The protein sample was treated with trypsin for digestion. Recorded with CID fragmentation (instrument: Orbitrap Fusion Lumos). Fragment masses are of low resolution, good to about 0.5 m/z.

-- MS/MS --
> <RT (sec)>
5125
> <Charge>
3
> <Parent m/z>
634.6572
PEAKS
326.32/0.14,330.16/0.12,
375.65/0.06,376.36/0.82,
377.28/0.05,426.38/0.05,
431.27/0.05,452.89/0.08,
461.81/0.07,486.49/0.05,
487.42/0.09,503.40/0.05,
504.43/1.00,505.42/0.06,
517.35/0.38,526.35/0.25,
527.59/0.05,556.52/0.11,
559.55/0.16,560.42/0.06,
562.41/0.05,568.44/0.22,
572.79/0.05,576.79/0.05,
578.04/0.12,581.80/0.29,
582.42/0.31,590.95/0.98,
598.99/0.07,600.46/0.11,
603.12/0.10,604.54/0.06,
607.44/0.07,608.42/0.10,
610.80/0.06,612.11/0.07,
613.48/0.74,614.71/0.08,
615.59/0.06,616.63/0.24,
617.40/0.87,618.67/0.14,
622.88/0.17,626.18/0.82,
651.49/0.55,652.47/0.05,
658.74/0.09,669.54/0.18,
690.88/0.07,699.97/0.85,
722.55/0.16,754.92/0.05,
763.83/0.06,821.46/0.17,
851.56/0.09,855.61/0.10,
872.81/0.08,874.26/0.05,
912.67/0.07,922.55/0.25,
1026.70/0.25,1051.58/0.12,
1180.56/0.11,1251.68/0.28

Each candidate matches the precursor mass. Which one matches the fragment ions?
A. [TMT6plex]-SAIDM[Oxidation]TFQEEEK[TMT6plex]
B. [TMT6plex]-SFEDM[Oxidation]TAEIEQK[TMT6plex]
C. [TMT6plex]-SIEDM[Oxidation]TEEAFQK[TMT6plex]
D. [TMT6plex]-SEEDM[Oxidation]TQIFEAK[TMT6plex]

Result: C, [TMT6plex]-SIEDM[Oxidation]TEEAFQK[TMT6plex]. Matched b and y ions by option: 4 for A, 3 for B, 14 for C and 2 for D.

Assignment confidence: secure, 99%
Annotation:
376.36,y(1)
504.43,y(2)
651.49,y(3)
326.32,y(3)^2+
722.55,y(4)
851.56,y(5)
426.38,y(5)^2+
559.55,b(3)
821.46,b(5)
922.55,b(6)
461.81,b(6)^2+
1051.58,b(7)
526.35,b(7)^2+
1180.56,b(8)
590.95,b(8)^2+
1251.68,b(9)
626.18,b(9)^2+
699.97,b(10)^2+
486.49,y(2)-H2O
487.42,y(2)-NH3
452.89,b(6)-H2O^2+
517.35,b(7)-H2O^2+
581.80,b(8)-H2O^2+
617.40,b(9)-H2O^2+
690.88,b(10)-H2O^2+
754.92,b(11)-H2O^2+
377.28,y(1) M+1
505.42,y(2) M+1
560.42,b(3) M+1
652.47,y(3) M+1